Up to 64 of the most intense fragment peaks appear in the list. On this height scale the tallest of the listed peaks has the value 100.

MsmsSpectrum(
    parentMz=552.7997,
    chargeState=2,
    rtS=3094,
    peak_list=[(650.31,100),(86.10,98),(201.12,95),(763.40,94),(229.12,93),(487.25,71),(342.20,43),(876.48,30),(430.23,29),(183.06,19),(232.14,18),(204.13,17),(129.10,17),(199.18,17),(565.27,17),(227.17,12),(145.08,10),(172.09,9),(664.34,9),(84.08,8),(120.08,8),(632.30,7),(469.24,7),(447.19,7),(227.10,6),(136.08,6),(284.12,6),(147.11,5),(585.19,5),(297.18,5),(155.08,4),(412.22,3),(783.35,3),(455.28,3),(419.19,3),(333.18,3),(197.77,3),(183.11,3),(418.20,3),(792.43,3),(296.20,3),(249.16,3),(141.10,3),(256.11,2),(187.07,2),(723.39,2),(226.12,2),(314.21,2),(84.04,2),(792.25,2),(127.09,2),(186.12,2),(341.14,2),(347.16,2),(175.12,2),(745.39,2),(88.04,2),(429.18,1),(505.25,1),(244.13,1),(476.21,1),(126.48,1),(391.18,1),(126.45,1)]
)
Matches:
* DLILYGPEGK (0.99)
Molecular formula: C51H81N11O16; Calculated monoisotopic mass: 1103.5863 Da; Explained intensity: 85%; Bonds covered: 8 of 9; Protein match: Inosine/uridine-preferring nucleoside hydrolase domain-containing protein (SMACR_04953, A0A8S9A497); Protein positions: 233-242; Protein's organism: Sordaria macrospora; Precursor neutral mass: 1103.585 Da; Order not shown by the fragments: D1-L2
Ions assigned:
84.04 → immonium E-H2O
84.08 → immonium K-NH3
86.10 → immonium L/I
88.04 → a1
127.09 → internal GP-CO
129.10 → y1-H2O
136.08 → immonium Y
147.11 → y1
155.08 → internal GP
186.12 → y2-H2O
187.07 → internal EG
199.18 → internal LI-CO
201.12 → a2
204.13 → y2
227.10 → internal PE
227.17 → internal LI
229.12 → b2
244.13 → y5^2+
284.12 → internal GPE
314.21 → a3
333.18 → y3
341.14 → internal GPEG
342.20 → b3
412.22 → y4-H2O
430.23 → y4
447.19 → internal YGPE
455.28 → b4
469.24 → y5-H2O
487.25 → y5
632.30 → y6-H2O
650.31 → y6
745.39 → y7-H2O
763.40 → y7
876.48 → y8

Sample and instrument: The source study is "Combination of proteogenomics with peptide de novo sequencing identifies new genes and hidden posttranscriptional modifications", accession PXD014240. Organism(s): Sordaria macrospora. Conditions of this sample: strain: R19027 (wild type); genotype: wild type; genome: PRJNA391581; material: mycelium; time: 7 days; medium: BMM liquid medium; method: trypsin digestion, pH 8. Protease used: trypsin.